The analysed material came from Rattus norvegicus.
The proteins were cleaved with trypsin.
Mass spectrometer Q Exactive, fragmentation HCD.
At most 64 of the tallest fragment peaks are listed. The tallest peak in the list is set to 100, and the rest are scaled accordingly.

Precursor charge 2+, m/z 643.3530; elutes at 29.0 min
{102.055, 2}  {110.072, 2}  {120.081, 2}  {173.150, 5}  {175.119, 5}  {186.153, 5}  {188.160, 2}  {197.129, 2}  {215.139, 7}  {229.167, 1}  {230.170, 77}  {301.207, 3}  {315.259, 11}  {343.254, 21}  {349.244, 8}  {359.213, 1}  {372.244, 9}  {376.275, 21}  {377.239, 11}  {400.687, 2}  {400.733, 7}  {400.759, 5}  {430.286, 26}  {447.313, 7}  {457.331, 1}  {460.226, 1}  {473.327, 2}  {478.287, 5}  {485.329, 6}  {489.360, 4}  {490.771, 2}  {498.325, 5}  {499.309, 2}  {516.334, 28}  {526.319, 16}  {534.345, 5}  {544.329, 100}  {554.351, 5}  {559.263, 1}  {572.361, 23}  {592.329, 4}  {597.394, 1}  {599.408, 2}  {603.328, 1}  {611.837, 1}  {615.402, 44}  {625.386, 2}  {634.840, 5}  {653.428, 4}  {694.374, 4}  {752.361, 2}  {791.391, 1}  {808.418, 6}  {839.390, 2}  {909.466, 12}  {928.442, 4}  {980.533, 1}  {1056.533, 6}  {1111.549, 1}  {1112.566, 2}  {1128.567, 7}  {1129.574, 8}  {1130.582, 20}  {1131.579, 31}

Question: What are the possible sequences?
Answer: (tmt)-FTNC(cam)SAK(tmt)
Confidence in the match: 0.99
Could also be: none close

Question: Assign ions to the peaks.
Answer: 376.275 (y1); 447.313 (y2); 534.345 (y3); 694.374 (y4); 808.418 (y5); 909.466 (y6); 377.239 (b1); 478.287 (b2); 592.329 (b3); 752.361 (b4); 839.390 (b5); 430.286 (y2-NH3); 516.334 (y3-H2O); 791.391 (y5-NH3); 349.244 (a1); 634.840 (p-NH3++); 120.081 (immonium F); 230.170 (tag ion)

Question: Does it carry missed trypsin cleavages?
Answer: No.